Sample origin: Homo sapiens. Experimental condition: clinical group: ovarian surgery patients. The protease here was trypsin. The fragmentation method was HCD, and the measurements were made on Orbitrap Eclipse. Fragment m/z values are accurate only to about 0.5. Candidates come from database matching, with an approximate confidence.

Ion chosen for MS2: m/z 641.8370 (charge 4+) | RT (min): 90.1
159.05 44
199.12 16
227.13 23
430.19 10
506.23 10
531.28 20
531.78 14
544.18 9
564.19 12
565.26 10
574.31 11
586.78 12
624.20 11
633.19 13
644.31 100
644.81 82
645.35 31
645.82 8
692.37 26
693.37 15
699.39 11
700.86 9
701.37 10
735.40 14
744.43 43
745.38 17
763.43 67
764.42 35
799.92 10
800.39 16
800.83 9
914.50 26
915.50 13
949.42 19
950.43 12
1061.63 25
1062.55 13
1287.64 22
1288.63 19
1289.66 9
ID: M[+15.9949]RFIQAWQSLPEFGITHFIAR, 0.99
PTMs: oxidation on M1 | Chemical formula: C120H178N32O29S | Intensity explained: 66% | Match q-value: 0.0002 | Protein: Fermitin family homolog 2 (FERMT2, Q96AC1) | Location: 556-576 | Observed mass: 2563.319 Da | Order not fixed by the main ion series: M1-I4, Q8-S9, P11-E12, G14-I15, T16-H17, F18-R21
Peak identities: W immonium 159.05, y11(3+) 430.19, y4 506.23, y9(2+) 531.28, b4 564.19, y10-H2O(2+) 586.78, y11(2+) 644.31, b5 692.37, b5+i 693.37, y12(2+) 701.37, a6 or y13-H2O(2+) 735.40, y6 744.43, b6 763.43, b6+i 764.42, y14-NH3(2+) or y14-H2O(2+) 799.92, y8 914.50, y8+i 915.50, b7 949.42, b7+i 950.43, y9 1061.63, y9+i 1062.55, y11 1287.64, y11+i 1288.63